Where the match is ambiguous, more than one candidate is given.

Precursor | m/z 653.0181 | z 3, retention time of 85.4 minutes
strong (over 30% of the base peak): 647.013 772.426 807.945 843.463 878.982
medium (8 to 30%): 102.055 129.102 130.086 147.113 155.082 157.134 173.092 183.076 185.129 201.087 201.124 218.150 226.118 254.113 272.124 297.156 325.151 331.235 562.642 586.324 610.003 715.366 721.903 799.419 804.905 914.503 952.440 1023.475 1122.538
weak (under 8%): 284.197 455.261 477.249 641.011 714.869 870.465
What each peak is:
y1: 147.113
y2: 218.150
y3: 331.235
y12 2+: 721.903
y13 2+: 772.426
y14 2+: 807.945
y15 2+: 843.463
y15 3+: 562.642
y16 2+: 878.982
y16 3+: 586.324
y17 2+: 914.503
y17 3+: 610.003
b2: 201.087
b3: 272.124
y1-H2O: 129.102
y1-NH3: 130.086
y2-NH3: 201.124
b2-H2O: 183.076
b3-H2O: 254.113
b4-H2O: 325.151
b15-H2O 2+: 804.905
a1: 102.055
a2: 173.092
precursor-H2O 3+: 647.013
internal LA-CO: 157.134
internal LA: 185.129
Possible identities:
1. EAAAATQKRQELEAELAK [99%]
Elemental formula: C82H141N25O30
Calculated monoisotopic mass: 1956.0276 Da
Cleavages seen: 9 of 17
Protein: Plectin (PLEC, Q15149)
Location: 1879-1896
Neutral mass: 1956.032 Da
Order taken from the database: Q7-E15

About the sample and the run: This sample is of Homo sapiens origin. Conditions of this sample: strain: HCC1143; material: cells; extract: HLA class I bound peptides (immunoprecipitation); method: Q Exactive. Dissociation method: HCD.